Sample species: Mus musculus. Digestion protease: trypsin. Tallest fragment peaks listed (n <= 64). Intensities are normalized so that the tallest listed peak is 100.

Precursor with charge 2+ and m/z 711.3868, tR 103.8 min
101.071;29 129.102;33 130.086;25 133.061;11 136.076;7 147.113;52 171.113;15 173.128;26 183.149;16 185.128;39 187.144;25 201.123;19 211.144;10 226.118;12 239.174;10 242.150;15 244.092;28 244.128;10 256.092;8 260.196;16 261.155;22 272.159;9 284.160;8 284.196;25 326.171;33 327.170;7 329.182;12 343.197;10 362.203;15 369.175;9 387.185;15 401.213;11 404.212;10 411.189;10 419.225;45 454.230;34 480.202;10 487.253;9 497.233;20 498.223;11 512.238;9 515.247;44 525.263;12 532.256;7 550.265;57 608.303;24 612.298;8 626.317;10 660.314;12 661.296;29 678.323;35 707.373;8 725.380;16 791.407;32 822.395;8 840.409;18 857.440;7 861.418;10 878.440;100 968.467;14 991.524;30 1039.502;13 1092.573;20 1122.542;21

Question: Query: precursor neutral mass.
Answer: Using (m/z − 1.00728) × 2, the mass is 1420.759 Da.

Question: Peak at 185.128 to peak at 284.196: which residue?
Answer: The interval measures 99.068 and matches valine (V), residue mass 99.068.

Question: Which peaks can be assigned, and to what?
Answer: y1 (147.113), y2 (260.196), y3 (411.189), y4 (512.238), y8 (840.409), y10 (968.467), b2 (185.128), b3 (284.196), y1-H2O (129.102), y1-NH3 (130.086), y8-H2O (822.395)

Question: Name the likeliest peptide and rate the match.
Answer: IAVIGAGASGLTC(triox)IK (90%)